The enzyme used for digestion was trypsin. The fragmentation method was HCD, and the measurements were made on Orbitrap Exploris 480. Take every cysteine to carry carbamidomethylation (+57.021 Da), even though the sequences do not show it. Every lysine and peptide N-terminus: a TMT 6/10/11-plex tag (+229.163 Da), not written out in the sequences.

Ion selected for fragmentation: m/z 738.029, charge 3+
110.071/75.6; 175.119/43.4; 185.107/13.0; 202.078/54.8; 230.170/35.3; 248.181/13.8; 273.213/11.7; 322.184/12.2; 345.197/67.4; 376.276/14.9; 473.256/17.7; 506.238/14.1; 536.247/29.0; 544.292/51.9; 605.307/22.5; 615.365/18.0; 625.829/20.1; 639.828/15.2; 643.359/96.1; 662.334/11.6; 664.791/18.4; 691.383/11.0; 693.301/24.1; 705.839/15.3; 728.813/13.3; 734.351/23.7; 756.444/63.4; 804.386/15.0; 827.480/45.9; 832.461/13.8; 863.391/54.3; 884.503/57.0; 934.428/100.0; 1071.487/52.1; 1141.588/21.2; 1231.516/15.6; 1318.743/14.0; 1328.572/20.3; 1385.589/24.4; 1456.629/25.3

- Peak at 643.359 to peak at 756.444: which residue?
  A difference of 113.085 is observed; it matches leucine or isoleucine (L/I), residue mass 113.084.

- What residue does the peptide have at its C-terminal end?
  R, that is, arginine.

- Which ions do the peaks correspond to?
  [(175.12, "y1 +R"), (506.24, "y4 +AME"), (605.31, "y5 +V"), (734.35, "y6 +E"), (863.39, "y7 +E"), (934.43, "y8 +A"), (1071.49, "y9 +H"), (536.25, "y9²⁺"), (1231.52, "y10 +C"), (1328.57, "y11 +P"), (664.79, "y11²⁺"), (1385.59, "y12 +G"), (693.30, "y12²⁺"), (1456.63, "y13 +A"), (728.81, "y13²⁺"), (345.20, "b1 +N[Deamidated]"), (473.26, "b2 +Q"), (544.29, "b3 +A"), (643.36, "b4 +V"), (756.44, "b5 +I"), (827.48, "b6 +A"), (884.50, "b7 +G"), (1141.59, "b9 +PC"), (639.83, "b10²⁺ +H"), (804.39, "b13²⁺ +AEE"), (615.37, "a4"), (110.07, "imm(H)"), (230.17, "tag ion")]

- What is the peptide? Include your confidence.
  #1 N[Deamidated]QAVIAGPCHAEEVAMER, 0.98

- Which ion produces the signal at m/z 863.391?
  m/z 863.391 is identified as y7, representing the last 7 residues (EEVAMER), charge 1+.

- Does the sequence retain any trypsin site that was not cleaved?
  No missed cleavages.

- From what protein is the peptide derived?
  Glycerol-3-phosphate dehydrogenase (EG352_19510, A0A1Z3W8C4, Chryseobacterium indologenes), residues 148 to 165; it is shared, with other genes numbering 5.

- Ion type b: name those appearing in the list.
  b1, b2, b3, b4, b5, b6, b7, b9, b10 and b13.